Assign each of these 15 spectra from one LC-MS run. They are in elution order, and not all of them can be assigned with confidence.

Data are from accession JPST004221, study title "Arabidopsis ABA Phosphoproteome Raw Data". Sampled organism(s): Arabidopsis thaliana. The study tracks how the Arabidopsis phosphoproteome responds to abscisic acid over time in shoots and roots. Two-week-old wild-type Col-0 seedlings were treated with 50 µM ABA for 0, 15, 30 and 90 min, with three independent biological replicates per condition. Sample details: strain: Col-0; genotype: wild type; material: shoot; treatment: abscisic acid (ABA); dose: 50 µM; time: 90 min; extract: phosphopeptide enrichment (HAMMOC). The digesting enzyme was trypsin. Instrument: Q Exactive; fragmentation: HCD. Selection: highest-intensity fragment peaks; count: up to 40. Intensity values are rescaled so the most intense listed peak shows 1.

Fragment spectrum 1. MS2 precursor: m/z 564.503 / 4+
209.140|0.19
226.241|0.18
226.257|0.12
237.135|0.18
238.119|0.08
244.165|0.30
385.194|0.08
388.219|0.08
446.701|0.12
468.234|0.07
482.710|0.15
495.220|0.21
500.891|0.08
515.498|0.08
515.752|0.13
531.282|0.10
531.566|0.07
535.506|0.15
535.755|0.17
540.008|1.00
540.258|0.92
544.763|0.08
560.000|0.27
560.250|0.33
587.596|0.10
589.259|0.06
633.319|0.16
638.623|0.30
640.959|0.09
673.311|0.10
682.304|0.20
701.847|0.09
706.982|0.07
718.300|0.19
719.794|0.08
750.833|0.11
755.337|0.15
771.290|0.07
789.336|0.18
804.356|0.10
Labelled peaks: y2 +PK 244.165; y11^2 682.304; y12^2 +H 750.833; y12^3 500.891; y14^3 +PY 587.596; b2 +HV 237.135; b4 +EE 495.220; b6 +PY 755.337; b7^2 +H 446.701; b12^2 719.794; y11-98^2 633.319; y12-98^2 701.847; a2 209.140; prec-98^4 540.008; prec-18^4 560.000; prec-17^4 560.250; prec-98^4 isotope 540.258
ID: HVEEPYHSSENEHLRS(ph)PK
Posterior probability: 80%
Also possible: something else (20%)

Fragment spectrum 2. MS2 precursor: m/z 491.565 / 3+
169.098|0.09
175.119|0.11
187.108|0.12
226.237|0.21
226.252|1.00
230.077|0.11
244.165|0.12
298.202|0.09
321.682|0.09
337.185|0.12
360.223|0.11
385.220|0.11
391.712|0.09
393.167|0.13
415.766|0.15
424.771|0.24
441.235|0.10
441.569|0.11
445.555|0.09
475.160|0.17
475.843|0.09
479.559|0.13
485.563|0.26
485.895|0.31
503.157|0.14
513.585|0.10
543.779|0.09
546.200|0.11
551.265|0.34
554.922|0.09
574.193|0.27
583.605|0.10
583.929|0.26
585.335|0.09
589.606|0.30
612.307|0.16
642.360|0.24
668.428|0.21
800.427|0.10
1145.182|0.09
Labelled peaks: y3 +THK 385.220; y5 +TV 585.335; y6 +G 642.360; y6^2 321.682; y8 +GT 800.427; y13^3 441.235; b4 503.157; b5 +A 574.193; y8-18^2 391.712; a4 475.160; a5 546.200; prec-18^3 485.563; prec-17^3 485.895; y13^3 isotope 441.569
ID: C(triox)DHVAVGTGTVTHK
Posterior probability: 35%
Also possible: something else (65%)

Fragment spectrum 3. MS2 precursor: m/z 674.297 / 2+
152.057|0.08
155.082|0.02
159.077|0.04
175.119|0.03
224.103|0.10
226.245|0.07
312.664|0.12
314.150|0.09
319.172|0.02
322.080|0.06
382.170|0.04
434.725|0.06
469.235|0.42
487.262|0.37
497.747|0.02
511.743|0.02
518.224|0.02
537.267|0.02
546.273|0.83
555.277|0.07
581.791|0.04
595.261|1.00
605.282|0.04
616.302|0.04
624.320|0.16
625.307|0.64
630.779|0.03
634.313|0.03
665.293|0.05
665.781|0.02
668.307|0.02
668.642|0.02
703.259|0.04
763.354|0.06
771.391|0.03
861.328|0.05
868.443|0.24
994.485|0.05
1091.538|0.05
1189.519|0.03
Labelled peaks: y1 +R 175.119; y3 +GS 319.172; y5 +PA 487.262; y6 +H 624.320; y6^2 312.664; y7 +F 771.391; y8 +P 868.443; y8^2 434.725; y9^2 +S(ph) 518.224; y11 +PG 1189.519; y11^2 595.261; y12^2 +A 630.779; b2 +SA 159.077; b8 861.328; y9-98^2 469.235; y10-98 994.485; y10-98^2 497.747; y11-98 1091.538; y11-98^2 546.273; y12-98^2 581.791; b5-98 382.170; b8-98 763.354; prec-98^2 625.307; prec-18^2 665.293; prec-17^2 665.781; int PG 155.082; int PGS(ph) 322.080; int PGS(ph)PFH 703.259
ID: SAPGS(ph)PFHPAGSR
Posterior probability: 99%
Also possible: none in contention

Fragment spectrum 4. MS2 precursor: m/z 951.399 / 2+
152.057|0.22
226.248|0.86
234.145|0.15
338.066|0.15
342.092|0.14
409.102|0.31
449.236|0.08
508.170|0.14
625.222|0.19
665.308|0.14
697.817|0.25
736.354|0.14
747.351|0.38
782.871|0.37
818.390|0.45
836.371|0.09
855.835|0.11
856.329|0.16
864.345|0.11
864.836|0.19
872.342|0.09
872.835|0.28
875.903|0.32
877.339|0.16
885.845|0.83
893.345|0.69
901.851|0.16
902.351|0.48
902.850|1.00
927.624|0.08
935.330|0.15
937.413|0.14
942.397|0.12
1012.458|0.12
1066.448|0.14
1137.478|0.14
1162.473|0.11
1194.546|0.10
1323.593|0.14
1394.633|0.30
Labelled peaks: y8 836.371; y9 +T 937.413; y11 +KE 1194.546; y12 +E 1323.593; y13 +A 1394.633; y13^2 697.817; y14^2 +V 747.351; y15^2 +A 782.871; y16^2 +A 818.390; y17^2 +D 875.903; b3 +C(triox)DA 338.066; b4 +A 409.102; b5 +V 508.170; prec-18^2 942.397
ID: C(triox)DAAVAEKETTEEGSGEK
Posterior probability: 90%
Also possible: none in contention

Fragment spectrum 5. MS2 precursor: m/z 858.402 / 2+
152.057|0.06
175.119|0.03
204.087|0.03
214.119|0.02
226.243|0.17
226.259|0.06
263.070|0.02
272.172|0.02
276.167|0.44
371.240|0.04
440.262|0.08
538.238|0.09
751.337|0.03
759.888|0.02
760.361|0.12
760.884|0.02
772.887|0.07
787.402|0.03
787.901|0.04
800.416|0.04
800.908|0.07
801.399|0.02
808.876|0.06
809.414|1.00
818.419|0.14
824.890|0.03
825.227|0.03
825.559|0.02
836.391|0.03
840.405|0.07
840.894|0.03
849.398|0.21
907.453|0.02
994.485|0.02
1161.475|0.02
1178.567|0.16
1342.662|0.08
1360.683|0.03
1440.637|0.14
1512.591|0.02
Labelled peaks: y1 +R 175.119; y2 +T 276.167; y9 907.453; y10 +S 994.485; y12 +PS 1178.567; y14^2 +RS(ph) 751.337; b3 +TLR 371.240; b4 +S(ph) 538.238; b14 1440.637; b4-98 440.262; b14-98 1342.662; prec-98^2 809.414; prec-18^2 849.398
ID: TLRS(ph)PSSGGTSTLDTR
Posterior probability: 90%
Also possible: none in contention

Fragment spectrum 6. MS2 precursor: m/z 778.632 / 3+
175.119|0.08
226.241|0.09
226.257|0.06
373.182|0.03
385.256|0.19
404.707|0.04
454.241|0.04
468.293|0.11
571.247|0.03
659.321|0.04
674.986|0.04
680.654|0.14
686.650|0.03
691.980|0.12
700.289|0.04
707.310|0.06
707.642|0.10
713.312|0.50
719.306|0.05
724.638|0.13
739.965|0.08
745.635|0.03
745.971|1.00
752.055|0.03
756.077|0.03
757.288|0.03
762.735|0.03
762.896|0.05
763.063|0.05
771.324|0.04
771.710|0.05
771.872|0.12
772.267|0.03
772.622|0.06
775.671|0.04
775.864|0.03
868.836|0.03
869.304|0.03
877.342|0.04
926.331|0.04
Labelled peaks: y1 +R 175.119; y3 +PL 385.256; y6^2 +NKT(ph) 404.707; y7^2 +V 454.241; b3 +RTD 373.182; b7 869.304; y4-98 468.293; b5-98 571.247; b6-98 700.289; b7-98 771.324; b15-98^2 926.331; prec-98^3 745.971; prec-18^3 772.622
ID: RTDES(ph)EAM(ox)S(ph)EDVNKT(ph)PLR
Posterior probability: 95%
Also possible: none in contention

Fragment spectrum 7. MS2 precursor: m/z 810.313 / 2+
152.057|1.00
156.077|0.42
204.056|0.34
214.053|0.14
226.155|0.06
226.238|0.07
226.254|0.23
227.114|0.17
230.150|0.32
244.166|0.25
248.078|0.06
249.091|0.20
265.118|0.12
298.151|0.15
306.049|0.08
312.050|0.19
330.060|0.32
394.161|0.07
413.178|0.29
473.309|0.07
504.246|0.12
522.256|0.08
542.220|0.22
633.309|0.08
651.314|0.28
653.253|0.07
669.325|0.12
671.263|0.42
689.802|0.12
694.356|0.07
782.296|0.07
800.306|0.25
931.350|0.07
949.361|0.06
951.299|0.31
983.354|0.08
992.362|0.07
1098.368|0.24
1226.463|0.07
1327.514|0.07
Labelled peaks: y1 +H 156.077; y2 +A 227.114; y3 +A 298.151; y4 +D 413.178; y5 +E 542.220; y6 +E 671.263; y7 +E 800.306; y8 +C(triox) 951.299; y9 +F 1098.368; y10 +K 1226.463; y11 +T 1327.514; b3 +EYT 394.161; b4 +K 522.256; b5 +F 669.325; b7 +C(triox)E 949.361; y6-18 653.253; y7-18 782.296; b4-18 504.246; b5-18 651.314; b7-18 931.350; a2 265.118; int TK 230.150
ID: EYTKFC(triox)EEEDAAH
Posterior probability: 90%
Also possible: none in contention

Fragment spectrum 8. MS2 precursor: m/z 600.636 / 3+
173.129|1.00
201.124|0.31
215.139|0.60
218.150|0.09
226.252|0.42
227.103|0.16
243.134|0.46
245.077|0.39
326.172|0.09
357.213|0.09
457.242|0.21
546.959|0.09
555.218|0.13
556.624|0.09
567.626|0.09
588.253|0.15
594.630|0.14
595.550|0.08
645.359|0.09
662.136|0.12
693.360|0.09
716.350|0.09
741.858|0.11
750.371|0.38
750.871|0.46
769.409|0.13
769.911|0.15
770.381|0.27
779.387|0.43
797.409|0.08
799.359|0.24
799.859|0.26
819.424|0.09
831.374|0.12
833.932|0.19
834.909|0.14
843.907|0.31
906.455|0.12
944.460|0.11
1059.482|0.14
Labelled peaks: y5 588.253; y6 +K 716.350; y7 +D 831.374; y8 +L 944.460; y9 +D 1059.482; y13^2 779.387; y14^2 +E 843.907; b2 +LE 243.134; b13^2 769.409; b14^2 +E 833.932; y2-18 245.077; y13-18^2 770.381; y14-18^2 834.909; a2 215.139; prec-18^3 594.630; int PE 227.103; int PEV 326.172; int KID 357.213; b13^2 isotope 769.911
ID: LEEQKIDLDKPEVED
Posterior probability: 99%
Also possible: none in contention

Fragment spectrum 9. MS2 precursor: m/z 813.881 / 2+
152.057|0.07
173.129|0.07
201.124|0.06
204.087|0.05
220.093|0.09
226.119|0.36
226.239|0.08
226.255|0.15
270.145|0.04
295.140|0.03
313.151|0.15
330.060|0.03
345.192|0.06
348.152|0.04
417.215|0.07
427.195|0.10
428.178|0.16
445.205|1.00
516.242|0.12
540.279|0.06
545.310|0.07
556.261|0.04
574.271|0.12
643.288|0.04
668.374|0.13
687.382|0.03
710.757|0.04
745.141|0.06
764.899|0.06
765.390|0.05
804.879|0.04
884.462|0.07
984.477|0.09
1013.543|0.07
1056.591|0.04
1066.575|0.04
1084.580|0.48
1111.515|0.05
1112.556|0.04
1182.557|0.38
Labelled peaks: y2 +SN 220.093; y3 +Q 348.152; y4 +P 445.205; y5 +A 516.242; y10 984.477; b2 +SL 201.124; b5 +S(ph)FK 643.288; b10 1111.515; b10^2 556.261; b11 +A 1182.557; y4-18 427.195; y4-17 428.178; b3-98 270.145; b4-98 417.215; b5-98 545.310; b10-98 1013.543; b11-98 1084.580; a2 173.129; prec-98^2 764.899; prec-18^2 804.879; int PQ 226.119; int PQS-18 295.140; int PQS 313.151; int PATQAA 540.279
ID: SLS(ph)FKPATQAAPQSN
Posterior probability: 90%
Also possible: S(ph)LSFKPATQAAPQSN (10%)
These differ only in where the modification sits.

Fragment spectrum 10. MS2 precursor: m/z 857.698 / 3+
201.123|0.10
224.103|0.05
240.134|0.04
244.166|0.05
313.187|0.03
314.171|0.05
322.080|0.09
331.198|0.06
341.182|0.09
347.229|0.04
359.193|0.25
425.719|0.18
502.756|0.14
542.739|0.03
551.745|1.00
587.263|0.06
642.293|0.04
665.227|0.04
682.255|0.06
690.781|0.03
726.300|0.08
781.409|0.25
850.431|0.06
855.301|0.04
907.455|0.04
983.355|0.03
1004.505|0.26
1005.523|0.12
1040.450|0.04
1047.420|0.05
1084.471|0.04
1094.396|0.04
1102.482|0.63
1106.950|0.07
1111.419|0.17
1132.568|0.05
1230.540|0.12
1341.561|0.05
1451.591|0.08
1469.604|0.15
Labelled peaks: no assignments
ID: none found

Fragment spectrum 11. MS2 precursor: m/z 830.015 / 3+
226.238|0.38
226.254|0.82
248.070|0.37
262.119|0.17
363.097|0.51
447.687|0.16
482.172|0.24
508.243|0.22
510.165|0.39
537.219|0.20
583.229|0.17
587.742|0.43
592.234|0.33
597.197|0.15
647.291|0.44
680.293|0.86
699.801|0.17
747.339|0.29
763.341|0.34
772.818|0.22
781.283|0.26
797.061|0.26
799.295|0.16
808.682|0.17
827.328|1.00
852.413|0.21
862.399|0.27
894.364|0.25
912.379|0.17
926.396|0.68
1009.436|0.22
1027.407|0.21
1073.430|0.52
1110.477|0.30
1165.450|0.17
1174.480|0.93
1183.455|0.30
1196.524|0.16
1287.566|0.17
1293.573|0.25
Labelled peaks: y4 508.243; y6 +GD 680.293; y9 +M(diox)VM 1073.430; y9^2 537.219; y10 +T 1174.480; y10^2 587.742; y11 +L 1287.566; b2 +C(cam)S 248.070; b3 +D 363.097; b4 +F 510.165; b5 +S 597.197; b7 +TT 799.295; b8 +I 912.379; b9 +D 1027.407; y7-64 747.339; y9-64 1009.436; y10-64 1110.477; b7-18 781.283; b8-18 894.364; b11-18 1183.455; a4 482.172; prec-64^3 808.682
ID: C(cam)SDFSTTIDSSLTM(diox)VMGDDM(ox)VK
Posterior probability: 65%
Also possible: C(cam)SDFSTTIDSSLTMVM(diox)GDDM(ox)VK (25%)
These differ only in where the modification sits.

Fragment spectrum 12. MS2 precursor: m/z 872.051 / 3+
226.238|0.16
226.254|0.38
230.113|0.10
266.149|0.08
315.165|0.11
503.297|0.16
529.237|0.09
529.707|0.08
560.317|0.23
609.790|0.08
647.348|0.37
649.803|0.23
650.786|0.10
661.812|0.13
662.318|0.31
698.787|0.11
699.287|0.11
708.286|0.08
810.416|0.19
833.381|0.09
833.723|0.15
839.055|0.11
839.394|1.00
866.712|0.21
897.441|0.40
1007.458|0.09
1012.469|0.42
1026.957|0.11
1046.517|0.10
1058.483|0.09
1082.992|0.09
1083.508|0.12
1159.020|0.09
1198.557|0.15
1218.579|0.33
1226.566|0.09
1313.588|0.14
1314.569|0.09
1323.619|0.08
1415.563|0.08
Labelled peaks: y4 503.297; y5 +G 560.317; y6 +S 647.348; y7 +Y 810.416; y8 +S 897.441; y9 +D 1012.469; y10 +W 1198.557; y11 +D 1313.588; b2 +TQ 230.113; b9^2 529.707; b11^2 +IE 650.786; b12 +D 1415.563; b12^2 708.286; b12-18^2 699.287; prec-98^3 839.055; prec-98^3 isotope 839.394
ID: TQS(ph)SKPSFDIEDWDSYSGQTVR picked at isotope +1
Posterior probability: 30%
Also possible: TQSSKPS(ph)FDIEDWDSYSGQTVR picked at isotope +1 (25%); TQSS(ph)KPSFDIEDWDSYSGQTVR picked at isotope +1 (25%); something else (20%)
These differ only in where the modification sits.

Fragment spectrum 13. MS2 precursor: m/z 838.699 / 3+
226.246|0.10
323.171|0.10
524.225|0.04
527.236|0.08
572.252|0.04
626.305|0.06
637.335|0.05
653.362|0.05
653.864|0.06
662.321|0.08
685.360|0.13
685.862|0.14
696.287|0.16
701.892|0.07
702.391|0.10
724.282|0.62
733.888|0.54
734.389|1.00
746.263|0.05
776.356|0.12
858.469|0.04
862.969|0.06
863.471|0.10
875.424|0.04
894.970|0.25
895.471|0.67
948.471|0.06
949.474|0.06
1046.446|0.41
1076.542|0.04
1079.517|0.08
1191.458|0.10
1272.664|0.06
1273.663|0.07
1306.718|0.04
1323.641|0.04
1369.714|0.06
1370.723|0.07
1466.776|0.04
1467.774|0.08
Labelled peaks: y7 776.356; y8 +V 875.424; y10 +GF 1079.517; y12 +PF 1323.641; y12^2 662.321; b6 746.263; b10 1191.458
ID: N(deam)DRDEDPSFNPFGFVTDNPSSR
Posterior probability: 50%
Also possible: something else (50%)

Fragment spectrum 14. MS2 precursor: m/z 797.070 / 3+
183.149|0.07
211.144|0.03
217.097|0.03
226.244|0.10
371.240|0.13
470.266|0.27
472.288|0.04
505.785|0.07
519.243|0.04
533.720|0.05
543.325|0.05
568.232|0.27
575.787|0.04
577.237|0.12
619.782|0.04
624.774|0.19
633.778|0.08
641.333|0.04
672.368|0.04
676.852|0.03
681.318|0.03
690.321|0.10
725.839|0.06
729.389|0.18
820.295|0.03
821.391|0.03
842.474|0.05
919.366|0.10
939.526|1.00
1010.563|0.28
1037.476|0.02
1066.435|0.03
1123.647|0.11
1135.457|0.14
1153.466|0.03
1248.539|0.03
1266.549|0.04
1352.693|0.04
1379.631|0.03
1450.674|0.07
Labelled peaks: y3 +PVR 371.240; y4 +T 472.288; y5 +A 543.325; y6 +E 672.368; y7 +G 729.389; y8 +I 842.474; y9 +P 939.526; y9^2 470.266; y10 +A 1010.563; y10^2 505.785; y11 +L 1123.647; b8 820.295; b9 +V 919.366; b10 +F 1066.435; b10^2 533.720; b11 +S 1153.466; b11^2 577.237; b12 +L 1266.549; b12^2 633.778; b13 +L 1379.631; b13^2 690.321; b14 +A 1450.674; b14^2 725.839; b9-98 821.391; b11-18 1135.457; b11-18^2 568.232; b12-18 1248.539; b12-18^2 624.774; b13-98^2 641.333; b13-18^2 681.318; b14-98 1352.693; b14-98^2 676.852; int PI-28 183.149; int PI 211.144
ID: NSVHGS(ph)SAVFSLLAPIGEATPVR
Posterior probability: 40%
Also possible: NS(ph)VHGSSAVFSLLAPIGEATPVR (30%); NSVHGSS(ph)AVFSLLAPIGEATPVR (30%)
These differ only in where the modification sits.

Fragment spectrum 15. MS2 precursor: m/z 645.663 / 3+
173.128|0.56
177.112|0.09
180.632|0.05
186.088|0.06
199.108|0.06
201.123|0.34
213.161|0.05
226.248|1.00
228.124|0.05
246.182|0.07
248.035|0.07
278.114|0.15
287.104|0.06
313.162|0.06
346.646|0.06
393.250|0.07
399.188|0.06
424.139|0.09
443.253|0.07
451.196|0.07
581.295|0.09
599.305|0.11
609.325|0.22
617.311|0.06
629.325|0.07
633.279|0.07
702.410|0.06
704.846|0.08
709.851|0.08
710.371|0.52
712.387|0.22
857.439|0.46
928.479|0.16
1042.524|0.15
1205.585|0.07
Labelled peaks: y2 +VK 246.182; y3 +F 393.250; y5 +SE 609.325; y6 +T 710.371; y7 +F 857.439; y8 +A 928.479; y9 +N 1042.524; y10 +Y 1205.585; b2 +TV 201.123; b4 +LE 443.253; b6 +SS 617.311; b6-18 599.305; b7-18 712.387; a2 173.128; int NA 186.088; int VL 213.161; int YN 278.114
ID: TVLESSIYNAFTSEFVK
Posterior probability: 99%
Also possible: none in contention